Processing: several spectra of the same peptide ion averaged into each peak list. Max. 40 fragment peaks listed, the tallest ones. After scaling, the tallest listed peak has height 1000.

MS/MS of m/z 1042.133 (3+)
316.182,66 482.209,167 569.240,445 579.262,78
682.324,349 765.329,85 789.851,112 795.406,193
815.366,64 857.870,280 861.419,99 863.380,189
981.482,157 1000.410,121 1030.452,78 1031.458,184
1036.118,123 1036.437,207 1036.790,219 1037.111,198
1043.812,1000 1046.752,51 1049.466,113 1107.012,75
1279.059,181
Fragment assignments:
- y3+, 482.209
- y4+, 569.240
- y5+, 682.324
- b15-H2O++, 789.851
- y6+, 795.406
- y14++, 857.870
- b16++, 863.380
- y7+, 981.482
- b18++, 1000.410
- p-H2O+++, 1036.118
- p-NH3+++, 1036.437
Candidate sequences: {"DVDQQVQSQHSSASVENC[Carbamidomethyl]GSWLLSC[Carbamidomethyl]FR": "90%"}
Molecular formula: C129H198N40O47S2
Calculated mass: 3123.3774 Da
Matched intensity: 48%
Cleavages seen: 8 of 26

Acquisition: This one is from Zea mays. Fragmentation by CID.